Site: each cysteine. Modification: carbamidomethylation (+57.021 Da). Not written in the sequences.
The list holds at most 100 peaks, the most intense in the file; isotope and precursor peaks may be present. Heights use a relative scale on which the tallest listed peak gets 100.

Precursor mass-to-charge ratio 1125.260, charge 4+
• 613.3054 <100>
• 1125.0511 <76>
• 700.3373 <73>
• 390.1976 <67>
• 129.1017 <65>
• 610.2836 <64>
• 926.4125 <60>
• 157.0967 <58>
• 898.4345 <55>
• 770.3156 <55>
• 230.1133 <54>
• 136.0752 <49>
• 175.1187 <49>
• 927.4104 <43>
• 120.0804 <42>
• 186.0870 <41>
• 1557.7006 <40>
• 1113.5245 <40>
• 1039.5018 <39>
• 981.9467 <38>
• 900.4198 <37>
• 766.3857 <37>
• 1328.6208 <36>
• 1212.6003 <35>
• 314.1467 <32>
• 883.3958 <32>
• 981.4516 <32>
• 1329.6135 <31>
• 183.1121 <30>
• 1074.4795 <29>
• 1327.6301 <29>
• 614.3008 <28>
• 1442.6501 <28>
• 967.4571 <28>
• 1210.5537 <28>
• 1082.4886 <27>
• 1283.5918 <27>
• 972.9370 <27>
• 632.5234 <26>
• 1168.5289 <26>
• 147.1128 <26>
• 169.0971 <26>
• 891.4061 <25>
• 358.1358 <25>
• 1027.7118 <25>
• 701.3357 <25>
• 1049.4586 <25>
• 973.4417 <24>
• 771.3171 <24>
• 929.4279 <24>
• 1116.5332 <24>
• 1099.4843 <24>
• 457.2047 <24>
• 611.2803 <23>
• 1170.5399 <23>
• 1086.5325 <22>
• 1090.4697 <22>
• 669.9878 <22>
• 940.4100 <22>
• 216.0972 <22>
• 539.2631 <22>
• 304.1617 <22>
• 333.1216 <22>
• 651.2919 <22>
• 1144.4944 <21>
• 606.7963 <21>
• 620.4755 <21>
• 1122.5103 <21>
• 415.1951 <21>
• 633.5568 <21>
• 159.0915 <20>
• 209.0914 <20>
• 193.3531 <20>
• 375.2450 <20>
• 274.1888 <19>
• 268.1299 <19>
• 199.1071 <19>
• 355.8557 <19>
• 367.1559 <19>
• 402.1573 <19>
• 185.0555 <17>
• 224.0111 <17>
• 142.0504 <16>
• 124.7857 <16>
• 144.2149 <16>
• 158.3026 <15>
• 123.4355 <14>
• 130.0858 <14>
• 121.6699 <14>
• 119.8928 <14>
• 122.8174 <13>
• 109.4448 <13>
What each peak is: 147.1128 (y1) | 390.1976 (y3) | 610.2836 (y5) | 770.3156 (y6) | 883.3958 (y7) | 613.3054 (b6) | 700.3373 (b7) | 898.4345 (b9) | 1113.5245 (b11) | 1212.6003 (b12) | 606.7963 (b12 2+) | 1327.6301 (b13) | 981.4516 (b18 2+) | 1074.4795 (b19 2+) | 129.1017 (y1-H2O) | 130.0858 (y1-NH3) | 268.1299 (y4-H2O 2+) | 120.0804 (b2-NH3 2+) | 967.4571 (b10-H2O) | 891.4061 (b17-NH3 2+) | 972.9370 (b18-NH3 2+) | 1122.5103 (b20-NH3 2+) | 314.1467 (int. QGQ) | 358.1358 (int. GAND) | 415.1951 (int. TQGQ) | 457.2047 (int. QVDN) | 136.0752 (imm Y) | 159.0915 (imm W) | 701.3357 (b7 M+1) | 771.3171 (y6 M+1) | 973.4417 (b18-NH3 2+ M+1) | 981.9467 (b18 2+ M+1)
Match: RVGANDSPTSQVDNDNKYWITQGQAM[Oxidation]FNLSNM[Oxidation]LCGYNEK
Match probability: 90%
Bond coverage: 13 of 38 | Protein match: Cell envelope biogenesis protein OmpA (CLI71_03595, A0A2A6EGI4) | Residues: 94-132 | Protein's organism: Prevotella intermedia | Order taken from the database: R1-D6, P8-T9, S10-Q11, N14-Y18, I20-M32, G35-Y36, N37-E38

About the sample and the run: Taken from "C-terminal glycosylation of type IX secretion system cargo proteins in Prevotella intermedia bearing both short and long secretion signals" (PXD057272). This one is from Prevotella intermedia ATCC 25611 = DSM 20706. The sample: strain: ATCC 25611; medium: brain-heart infusion and tryptic soy broth with hemin, vitamin K and cysteine; time: 24 h growth. The proteins underwent trypsin digestion. Acquisition was done on Orbitrap Fusion Lumos.